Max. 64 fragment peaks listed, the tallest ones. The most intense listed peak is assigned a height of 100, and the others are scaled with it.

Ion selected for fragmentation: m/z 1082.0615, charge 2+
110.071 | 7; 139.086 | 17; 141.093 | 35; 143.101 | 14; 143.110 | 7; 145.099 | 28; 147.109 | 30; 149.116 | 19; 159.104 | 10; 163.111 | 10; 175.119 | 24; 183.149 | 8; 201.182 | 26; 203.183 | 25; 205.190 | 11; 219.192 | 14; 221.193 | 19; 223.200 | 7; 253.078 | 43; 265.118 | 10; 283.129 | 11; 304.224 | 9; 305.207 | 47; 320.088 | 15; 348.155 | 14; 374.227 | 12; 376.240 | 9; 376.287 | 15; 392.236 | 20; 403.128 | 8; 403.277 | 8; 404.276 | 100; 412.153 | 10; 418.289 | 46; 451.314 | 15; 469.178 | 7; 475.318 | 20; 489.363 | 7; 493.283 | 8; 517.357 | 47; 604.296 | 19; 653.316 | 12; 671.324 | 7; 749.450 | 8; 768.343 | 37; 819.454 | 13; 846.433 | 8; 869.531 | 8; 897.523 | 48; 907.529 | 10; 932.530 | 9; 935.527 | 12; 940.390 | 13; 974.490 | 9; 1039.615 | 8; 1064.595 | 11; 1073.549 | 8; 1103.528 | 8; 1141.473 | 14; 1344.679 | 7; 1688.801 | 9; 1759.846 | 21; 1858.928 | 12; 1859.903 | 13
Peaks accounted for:
y1 +R: 175.119
y5: 604.296
y7 +LE: 846.433
y8 +Q: 974.490
y9 +E: 1103.528
y11 +LQ: 1344.679
y14 +SQE: 1688.801
y15 +A: 1759.846
b1 +[iTRAQ8plex]-V: 404.276
b2 +A: 475.318
b5 +SQE: 819.454
b6 +L: 932.530
a1: 376.287
p-NH3++: 1073.549
Candidate sequences:
* [iTRAQ8plex]-VASQELQEQLEAQTER, 99%
Theoretical neutral mass: 2162.1122 Da
Mass error: -1.7 ppm
Share of listed intensity explained: 24%
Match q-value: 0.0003
Protein: Dynein heavy chain, cytoplasmic (C7M84_025389, A0A3R7PSP3)
Residues: 3231-3246
Taxon: Penaeus vannamei
Precursor neutral mass: 2162.108 Da

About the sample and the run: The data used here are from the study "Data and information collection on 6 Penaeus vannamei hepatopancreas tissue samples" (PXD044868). In terms of species, the sample is from Penaeus vannamei. Sample conditions: material: hepatopancreas; treatment: white spot syndrome virus infection; time: 12 h post infection. The digest was prepared with trypsin. MS instrument: Q Exactive HF.